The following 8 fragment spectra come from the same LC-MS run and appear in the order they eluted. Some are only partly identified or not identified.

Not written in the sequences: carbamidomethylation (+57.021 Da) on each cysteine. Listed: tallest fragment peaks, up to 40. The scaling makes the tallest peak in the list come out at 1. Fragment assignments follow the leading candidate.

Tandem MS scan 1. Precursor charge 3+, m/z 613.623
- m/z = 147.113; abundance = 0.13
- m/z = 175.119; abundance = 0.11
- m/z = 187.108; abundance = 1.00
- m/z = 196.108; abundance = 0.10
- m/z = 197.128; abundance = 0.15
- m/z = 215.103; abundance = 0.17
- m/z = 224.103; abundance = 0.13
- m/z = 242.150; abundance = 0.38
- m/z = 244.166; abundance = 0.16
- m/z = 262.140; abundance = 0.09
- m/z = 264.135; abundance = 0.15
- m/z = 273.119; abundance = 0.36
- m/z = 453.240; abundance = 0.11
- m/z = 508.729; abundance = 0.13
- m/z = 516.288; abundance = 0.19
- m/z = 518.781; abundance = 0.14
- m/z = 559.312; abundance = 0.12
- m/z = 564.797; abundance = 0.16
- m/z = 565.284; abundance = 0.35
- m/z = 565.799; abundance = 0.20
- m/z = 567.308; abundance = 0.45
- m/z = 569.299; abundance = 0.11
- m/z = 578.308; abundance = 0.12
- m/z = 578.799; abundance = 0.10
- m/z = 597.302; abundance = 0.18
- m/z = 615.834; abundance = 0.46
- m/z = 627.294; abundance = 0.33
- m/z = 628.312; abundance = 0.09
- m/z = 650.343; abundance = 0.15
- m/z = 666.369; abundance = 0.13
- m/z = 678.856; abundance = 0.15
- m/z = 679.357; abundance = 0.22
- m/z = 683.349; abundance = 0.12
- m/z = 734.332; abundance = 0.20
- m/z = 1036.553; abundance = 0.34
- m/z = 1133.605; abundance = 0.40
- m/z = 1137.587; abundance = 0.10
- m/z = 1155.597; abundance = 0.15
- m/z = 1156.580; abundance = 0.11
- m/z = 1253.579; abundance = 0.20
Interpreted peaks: y1 +K (147.113) | y2 +D (262.140) | y5 +PTV (559.312) | y12 (1253.579) | y12^2 (627.294) | b2 +DV (215.103) | y12-H3PO4 (1155.597) | y12-H3PO4^2 (578.308) | a2 (187.108) | internal SGQ (273.119)
Rank 1: DVSGQVPSAGKSS[Phospho]PTVDK (0.65); or DVSGQVPSAGKS[Phospho]SPTVDK (0.20); or DVSGQVPS[Phospho]AGKSSPTVDK (0.05)
The fragments leave the site open.

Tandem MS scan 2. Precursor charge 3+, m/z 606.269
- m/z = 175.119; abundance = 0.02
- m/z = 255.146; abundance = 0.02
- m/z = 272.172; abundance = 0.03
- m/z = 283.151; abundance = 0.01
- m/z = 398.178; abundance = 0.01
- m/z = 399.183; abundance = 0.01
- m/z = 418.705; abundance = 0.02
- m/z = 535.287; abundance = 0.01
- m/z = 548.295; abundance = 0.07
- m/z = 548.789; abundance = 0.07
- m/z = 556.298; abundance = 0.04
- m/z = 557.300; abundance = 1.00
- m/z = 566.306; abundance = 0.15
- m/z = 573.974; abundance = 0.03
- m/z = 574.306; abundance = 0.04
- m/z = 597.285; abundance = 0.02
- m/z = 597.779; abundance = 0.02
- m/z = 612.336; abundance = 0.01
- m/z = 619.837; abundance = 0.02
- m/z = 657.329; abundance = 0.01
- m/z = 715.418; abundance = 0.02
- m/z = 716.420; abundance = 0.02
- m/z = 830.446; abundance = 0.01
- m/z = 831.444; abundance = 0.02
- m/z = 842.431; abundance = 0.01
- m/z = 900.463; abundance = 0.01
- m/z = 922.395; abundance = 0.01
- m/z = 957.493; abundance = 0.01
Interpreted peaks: y1 +R (175.119)
Rank 1: ALSRQDTFDADT[Phospho]PGSR (0.40); or ALSRQDTFDADTPGS[Phospho]R (0.10)
The fragments leave the site open.

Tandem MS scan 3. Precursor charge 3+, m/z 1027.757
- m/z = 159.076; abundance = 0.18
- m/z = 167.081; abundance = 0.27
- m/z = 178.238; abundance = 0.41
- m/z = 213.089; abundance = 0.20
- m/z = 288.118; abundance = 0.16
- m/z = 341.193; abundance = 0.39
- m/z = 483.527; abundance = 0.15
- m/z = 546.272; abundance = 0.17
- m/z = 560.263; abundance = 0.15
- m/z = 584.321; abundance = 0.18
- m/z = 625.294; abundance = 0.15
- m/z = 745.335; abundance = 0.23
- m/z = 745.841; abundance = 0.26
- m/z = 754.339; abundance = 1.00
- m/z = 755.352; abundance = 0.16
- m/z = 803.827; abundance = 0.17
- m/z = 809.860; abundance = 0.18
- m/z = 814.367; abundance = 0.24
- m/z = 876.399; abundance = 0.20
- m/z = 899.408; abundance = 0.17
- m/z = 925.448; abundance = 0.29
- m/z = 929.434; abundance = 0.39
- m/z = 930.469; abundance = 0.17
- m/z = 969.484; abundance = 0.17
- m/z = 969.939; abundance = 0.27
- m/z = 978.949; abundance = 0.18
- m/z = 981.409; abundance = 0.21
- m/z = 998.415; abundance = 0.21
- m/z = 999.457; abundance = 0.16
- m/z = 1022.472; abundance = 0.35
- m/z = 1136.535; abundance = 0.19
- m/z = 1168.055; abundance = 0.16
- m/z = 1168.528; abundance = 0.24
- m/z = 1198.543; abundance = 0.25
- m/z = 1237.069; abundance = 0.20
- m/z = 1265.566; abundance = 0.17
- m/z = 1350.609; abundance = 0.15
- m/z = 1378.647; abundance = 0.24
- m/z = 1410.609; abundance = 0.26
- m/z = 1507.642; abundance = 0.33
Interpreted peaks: y3 +HGK (341.193) | y5 +KD (584.321) | y7 +DD (814.367) | y22^2 (1265.566) | b2 +TG (159.076) | b3 +E (288.118) | y9-H3PO4 (998.415) | y11-H3PO4 (1198.543) | y13-H3PO4 (1410.609) | y14-H3PO4 (1507.642) | y14-H3PO4^2 (754.339) | y21-H3PO4^2 (1168.055) | b10-H3PO4 (999.457) | b12-H3PO4^2 (625.294) | b13-H3PO4 (1378.647) | internal PD (213.089)
Rank 1: TGEPS[Phospho]PPHDVLHEPPDTVS[Phospho]DDDKDHGK (0.90); or TGEPS[Phospho]PPHDVLHEPPDT[Phospho]VSDDDKDHGK (0.10)
The fragments leave the site open.

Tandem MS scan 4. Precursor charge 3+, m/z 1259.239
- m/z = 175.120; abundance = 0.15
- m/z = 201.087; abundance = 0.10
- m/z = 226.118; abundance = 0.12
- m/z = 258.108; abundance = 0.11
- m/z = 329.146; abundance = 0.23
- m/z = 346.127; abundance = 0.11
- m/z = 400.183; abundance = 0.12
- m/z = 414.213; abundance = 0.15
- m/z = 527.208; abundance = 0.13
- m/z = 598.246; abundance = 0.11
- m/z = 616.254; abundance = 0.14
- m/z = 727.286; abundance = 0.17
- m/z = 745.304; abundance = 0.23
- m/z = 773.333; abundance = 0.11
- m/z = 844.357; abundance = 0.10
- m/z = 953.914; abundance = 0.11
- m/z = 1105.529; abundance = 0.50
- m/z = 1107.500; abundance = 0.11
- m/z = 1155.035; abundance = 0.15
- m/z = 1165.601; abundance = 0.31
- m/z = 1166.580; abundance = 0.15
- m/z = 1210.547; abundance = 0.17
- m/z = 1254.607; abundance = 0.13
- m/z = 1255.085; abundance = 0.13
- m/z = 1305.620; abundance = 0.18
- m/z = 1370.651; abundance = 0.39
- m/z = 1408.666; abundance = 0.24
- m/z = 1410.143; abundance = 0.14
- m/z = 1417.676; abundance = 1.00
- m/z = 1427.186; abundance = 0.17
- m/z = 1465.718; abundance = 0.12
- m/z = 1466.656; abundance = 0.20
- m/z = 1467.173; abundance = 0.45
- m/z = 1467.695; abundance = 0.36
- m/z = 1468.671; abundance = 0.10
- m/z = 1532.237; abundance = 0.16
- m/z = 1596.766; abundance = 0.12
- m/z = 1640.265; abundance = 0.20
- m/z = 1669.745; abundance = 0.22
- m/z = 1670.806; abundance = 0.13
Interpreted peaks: y1 +R (175.120) | y3^2 +FE (226.118) | y9 (1105.529) | y14 (1669.745) | y26^2 (1466.656) | b4 (329.146) | b5 +A (400.183) | b7 +SE (616.254) | b8 +E (745.304) | b9 +V (844.357) | b14 (1370.651) | y12-NH3 (1468.671) | y19-H2O^2 (1107.500) | y23-H3PO4^2 (1254.607) | y26-H3PO4^2 (1417.676) | b7-H2O (598.246) | b8-H2O (727.286) | internal AE (201.087) | internal QE (258.108)
Rank 1: AGAEASEEVPQTSLSSARPGT[Phospho]PSDHQPQEATQFER (0.40); or AGAEASEEVPQTSLS[Phospho]SARPGTPSDHQPQEATQFER (0.15); or AGAEASEEVPQTS[Phospho]LSSARPGTPSDHQPQEATQFER (0.15); or AGAEASEEVPQTSLSS[Phospho]ARPGTPSDHQPQEATQFER (0.15)
The fragments leave the site open.

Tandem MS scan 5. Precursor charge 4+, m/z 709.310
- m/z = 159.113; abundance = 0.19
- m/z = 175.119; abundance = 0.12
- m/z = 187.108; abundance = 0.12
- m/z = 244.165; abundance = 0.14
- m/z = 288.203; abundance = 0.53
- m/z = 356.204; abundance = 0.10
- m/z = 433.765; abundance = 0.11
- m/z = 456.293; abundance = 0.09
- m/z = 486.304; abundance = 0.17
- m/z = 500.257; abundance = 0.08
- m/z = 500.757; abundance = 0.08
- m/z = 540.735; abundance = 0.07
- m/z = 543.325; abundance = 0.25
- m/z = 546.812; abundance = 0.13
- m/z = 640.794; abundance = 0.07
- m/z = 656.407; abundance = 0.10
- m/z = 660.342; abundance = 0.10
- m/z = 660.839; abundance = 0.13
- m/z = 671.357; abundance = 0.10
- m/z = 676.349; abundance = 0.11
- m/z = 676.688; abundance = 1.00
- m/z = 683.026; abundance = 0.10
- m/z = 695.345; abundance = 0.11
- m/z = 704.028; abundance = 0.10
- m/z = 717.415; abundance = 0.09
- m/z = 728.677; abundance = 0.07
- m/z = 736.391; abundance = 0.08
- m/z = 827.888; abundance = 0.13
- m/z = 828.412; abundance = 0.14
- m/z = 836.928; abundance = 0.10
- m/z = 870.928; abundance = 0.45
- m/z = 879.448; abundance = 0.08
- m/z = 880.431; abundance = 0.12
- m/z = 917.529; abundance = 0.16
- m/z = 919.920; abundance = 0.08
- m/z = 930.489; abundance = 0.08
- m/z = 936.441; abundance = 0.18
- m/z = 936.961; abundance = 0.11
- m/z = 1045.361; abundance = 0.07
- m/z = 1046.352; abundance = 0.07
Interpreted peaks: y1 +R (175.119) | y4 +TLP (486.304) | y15^2 (879.448) | y16^2 +D (936.961) | y9-NH3^2 (500.257) | y15-NH3^2 (870.928) | y9-NH3^2 13C (500.757)
Rank 1: QNSLEY[Phospho]M[Oxidation]DQNDDRLKSEADTLPR (0.35); or QNS[Phospho]LEYM[Oxidation]DQNDDRLKSEADTLPR (0.25)
The fragments leave the site open.

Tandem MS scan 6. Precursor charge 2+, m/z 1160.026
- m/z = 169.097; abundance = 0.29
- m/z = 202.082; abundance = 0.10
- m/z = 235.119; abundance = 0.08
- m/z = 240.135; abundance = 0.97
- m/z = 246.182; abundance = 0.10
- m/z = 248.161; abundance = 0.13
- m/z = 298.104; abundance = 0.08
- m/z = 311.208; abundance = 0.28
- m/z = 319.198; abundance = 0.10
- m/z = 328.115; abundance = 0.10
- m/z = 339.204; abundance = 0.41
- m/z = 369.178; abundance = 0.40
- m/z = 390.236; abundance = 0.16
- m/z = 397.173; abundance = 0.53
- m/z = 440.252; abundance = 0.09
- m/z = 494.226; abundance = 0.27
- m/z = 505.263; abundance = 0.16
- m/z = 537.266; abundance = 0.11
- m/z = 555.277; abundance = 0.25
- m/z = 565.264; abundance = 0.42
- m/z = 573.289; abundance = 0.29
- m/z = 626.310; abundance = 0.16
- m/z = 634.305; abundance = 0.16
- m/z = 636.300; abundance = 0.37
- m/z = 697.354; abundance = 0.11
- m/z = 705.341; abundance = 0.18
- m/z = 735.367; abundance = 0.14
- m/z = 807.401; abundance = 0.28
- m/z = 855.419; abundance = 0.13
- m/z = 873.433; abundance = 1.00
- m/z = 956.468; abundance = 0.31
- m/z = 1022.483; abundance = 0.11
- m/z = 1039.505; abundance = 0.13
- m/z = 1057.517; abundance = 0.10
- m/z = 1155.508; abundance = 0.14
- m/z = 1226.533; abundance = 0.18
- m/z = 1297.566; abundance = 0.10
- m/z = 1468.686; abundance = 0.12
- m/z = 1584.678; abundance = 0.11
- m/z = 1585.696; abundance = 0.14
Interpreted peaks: y2 +TK (248.161) | y3 +A (319.198) | y4 +A (390.236) | y5 +D (505.263) | y6 +E (634.305) | y7 +A (705.341) | y9 +PA (873.433) | y12 +ATT[Phospho] (1226.533) | y13 +A (1297.566) | y16 +TDA (1584.678) | b3 +[Gln->pyro-Glu]-QAD (298.104) | b4 +V (397.173) | b5 +P (494.226) | b6 +A (565.264) | b7 +A (636.300) | b8 +V (735.367) | b11 +TDA (1022.483) | y9-H2O (855.419) | y10-H3PO4 (956.468) | y11-H3PO4 (1057.517) | a4 (369.178) | a6 (537.266) | internal PA (169.097) | internal PAA (240.135) | internal VPAA (339.204) | internal PAAVT (440.252) | internal PAAVTD (555.277)
Rank 1: [Gln->pyro-Glu]-QADVPAAVTDAAATT[Phospho]PAAEDAATK (0.98)

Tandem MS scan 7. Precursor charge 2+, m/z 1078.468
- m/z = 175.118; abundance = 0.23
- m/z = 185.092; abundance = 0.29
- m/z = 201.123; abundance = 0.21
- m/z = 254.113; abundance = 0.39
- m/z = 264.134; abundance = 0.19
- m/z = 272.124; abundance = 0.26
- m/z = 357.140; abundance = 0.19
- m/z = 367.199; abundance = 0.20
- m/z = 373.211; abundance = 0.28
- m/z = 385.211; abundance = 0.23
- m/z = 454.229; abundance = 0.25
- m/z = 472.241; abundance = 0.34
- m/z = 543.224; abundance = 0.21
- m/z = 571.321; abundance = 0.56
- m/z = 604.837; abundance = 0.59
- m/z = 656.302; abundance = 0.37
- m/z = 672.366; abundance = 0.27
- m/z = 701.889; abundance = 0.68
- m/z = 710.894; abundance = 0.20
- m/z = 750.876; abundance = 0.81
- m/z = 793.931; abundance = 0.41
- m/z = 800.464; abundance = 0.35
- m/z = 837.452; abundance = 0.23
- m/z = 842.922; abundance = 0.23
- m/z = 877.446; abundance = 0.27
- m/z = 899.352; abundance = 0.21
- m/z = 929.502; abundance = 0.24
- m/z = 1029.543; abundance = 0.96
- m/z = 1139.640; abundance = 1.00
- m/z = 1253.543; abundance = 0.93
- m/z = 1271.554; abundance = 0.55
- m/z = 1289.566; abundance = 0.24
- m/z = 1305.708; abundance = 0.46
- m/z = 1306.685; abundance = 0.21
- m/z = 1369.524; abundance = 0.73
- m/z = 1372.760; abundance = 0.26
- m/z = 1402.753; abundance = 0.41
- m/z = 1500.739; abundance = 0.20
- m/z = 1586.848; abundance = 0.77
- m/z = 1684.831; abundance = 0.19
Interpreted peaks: y3 +PEK (373.211) | y11 (1369.524) | b2 +IS (201.123) | y11-H3PO4 (1271.554) | b6-H2O (656.302)
Rank 1: ISEASWLPEEHYS[Phospho]SSPEK (0.25); or ISEASWLPEEHYSSS[Phospho]PEK (0.20); or ISEASWLPEEHYSS[Phospho]SPEK (0.15)
The fragments leave the site open.

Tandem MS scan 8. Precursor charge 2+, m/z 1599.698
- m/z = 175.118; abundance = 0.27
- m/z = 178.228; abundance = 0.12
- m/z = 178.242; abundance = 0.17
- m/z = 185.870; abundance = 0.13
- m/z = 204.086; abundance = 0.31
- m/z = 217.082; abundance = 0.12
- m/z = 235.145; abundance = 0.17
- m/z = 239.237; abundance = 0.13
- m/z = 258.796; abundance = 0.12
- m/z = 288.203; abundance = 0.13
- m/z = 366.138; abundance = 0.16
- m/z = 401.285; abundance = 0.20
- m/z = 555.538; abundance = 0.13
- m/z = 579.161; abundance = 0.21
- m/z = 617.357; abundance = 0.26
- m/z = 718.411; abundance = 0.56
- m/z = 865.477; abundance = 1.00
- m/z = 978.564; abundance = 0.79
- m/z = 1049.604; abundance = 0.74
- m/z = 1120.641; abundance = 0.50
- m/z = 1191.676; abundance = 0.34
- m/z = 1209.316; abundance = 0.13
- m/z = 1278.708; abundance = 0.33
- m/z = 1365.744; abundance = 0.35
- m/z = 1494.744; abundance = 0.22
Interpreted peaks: y1 +R (175.118) | y2 +L (288.203) | y3 +L (401.285) | y5 +SE (617.357) | y6 +T (718.411) | y7 +F (865.477) | y8 +L (978.564) | y9 +A (1049.604) | y10 +A (1120.641) | y11 +A (1191.676) | y12 +S (1278.708) | y13 +S (1365.744) | a2 (235.145) | internal TD (217.082)
Rank 1: VYQTS[Phospho]PTDEDEEDDESSAAALFTSELLR (0.65); or VYQT[Phospho]SPTDEDEEDDESSAAALFTSELLR (0.15); or VYQTSPT[Phospho]DEDEEDDESSAAALFTSELLR (0.10)
The fragments leave the site open.

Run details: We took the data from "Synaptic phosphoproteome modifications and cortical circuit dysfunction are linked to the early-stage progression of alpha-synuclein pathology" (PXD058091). The specimen is from Mus musculus. Experimental condition: strain: C57; material: sensorimotor cortex homogenate; treatment: monomeric alpha-synuclein (control); time: 3 months post-injection; extract: phosphopeptide enrichment (PolyMAC). The proteins had been digested by trypsin. Fragmentation: HCD; instrument: Orbitrap Fusion Lumos.